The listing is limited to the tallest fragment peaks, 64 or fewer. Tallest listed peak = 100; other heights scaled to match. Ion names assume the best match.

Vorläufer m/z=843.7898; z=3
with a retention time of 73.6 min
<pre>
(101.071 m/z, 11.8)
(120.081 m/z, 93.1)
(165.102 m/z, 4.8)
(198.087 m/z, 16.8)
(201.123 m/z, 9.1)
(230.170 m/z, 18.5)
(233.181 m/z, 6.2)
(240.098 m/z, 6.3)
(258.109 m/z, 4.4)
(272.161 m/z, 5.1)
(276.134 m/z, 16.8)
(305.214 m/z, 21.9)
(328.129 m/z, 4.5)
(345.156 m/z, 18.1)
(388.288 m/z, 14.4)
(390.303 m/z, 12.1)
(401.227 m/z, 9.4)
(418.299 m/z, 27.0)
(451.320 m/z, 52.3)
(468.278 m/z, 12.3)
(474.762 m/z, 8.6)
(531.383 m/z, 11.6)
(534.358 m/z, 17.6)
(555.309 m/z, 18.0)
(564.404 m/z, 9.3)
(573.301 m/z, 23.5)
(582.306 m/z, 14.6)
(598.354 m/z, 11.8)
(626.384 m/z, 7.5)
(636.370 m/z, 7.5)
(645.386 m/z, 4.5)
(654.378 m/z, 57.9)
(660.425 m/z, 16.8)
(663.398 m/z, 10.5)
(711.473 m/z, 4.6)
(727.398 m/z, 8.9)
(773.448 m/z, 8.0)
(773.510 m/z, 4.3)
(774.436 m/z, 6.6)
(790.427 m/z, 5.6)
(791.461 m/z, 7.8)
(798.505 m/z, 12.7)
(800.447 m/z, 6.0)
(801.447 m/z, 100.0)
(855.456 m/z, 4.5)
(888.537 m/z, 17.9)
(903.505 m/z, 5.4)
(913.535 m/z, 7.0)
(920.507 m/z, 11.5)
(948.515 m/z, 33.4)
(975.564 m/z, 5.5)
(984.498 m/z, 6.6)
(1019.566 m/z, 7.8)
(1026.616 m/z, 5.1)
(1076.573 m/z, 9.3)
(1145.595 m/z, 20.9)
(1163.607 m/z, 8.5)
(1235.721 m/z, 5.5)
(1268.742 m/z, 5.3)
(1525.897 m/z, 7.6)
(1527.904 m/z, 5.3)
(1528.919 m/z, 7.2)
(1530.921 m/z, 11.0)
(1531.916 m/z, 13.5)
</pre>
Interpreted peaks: 101.071 = immonium Q, 120.081 = immonium F, 201.123 = internal SL, 240.098 = internal EQ-H2O, 258.109 = internal EQ, 272.161 = internal SLA, 276.134 = internal FQ, 305.214 = tag ion, 451.320 = y1, 468.278 = b1, 534.358 = y2-CH4SO, 555.309 = b2, 598.354 = y2, 626.384 = a3, 636.370 = b3-H2O, 654.378 = b3, 663.398 = y3-CH4SO, 727.398 = y3, 773.448 = a4, 791.461 = y4-CH4SO, 801.447 = b4, 855.456 = y4, 920.507 = y5-CH4SO, 948.515 = b5, 984.498 = y5, 1019.566 = y6-CH4SO, 1076.573 = b6, 1145.595 = b7-H2O, 1163.607 = b7
Best candidate: (tmtpro)-YSVFFQSLAVVEQEM(ox)K(tmtpro) (near certain, 99%)
PTMs: a TMTpro tag on the N-terminus, oxidation on M15 and a TMTpro tag on K16 | Chemical formula: C104[13C]14H183N21[15N]4O33S | Explained intensity: 62% | Cleavages seen: 12 of 15 | Protein's organism: Homo sapiens | Order taken from the database: L8-V11
Probable co-eluting peptide: (tmtpro)-LLELDSFLK(tmtpro), 2+, precursor 843.52. Ions: 531.383 = b2, 564.404 = y2, 660.425 = b3, 711.473 = y3, 773.510 = b4, 798.505 = y4, 888.537 = b5, 913.535 = y5, 975.564 = b6, 1026.616 = y6, 1235.721 = b8, 1268.742 = y8

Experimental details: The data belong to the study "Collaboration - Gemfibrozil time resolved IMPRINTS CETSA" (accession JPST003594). The sample under study is from Homo sapiens. Conditions of this sample: strain: PC3; fraction: 18. The protein sample was treated with trypsin for digestion. Acquisition: HCD on Q Exactive.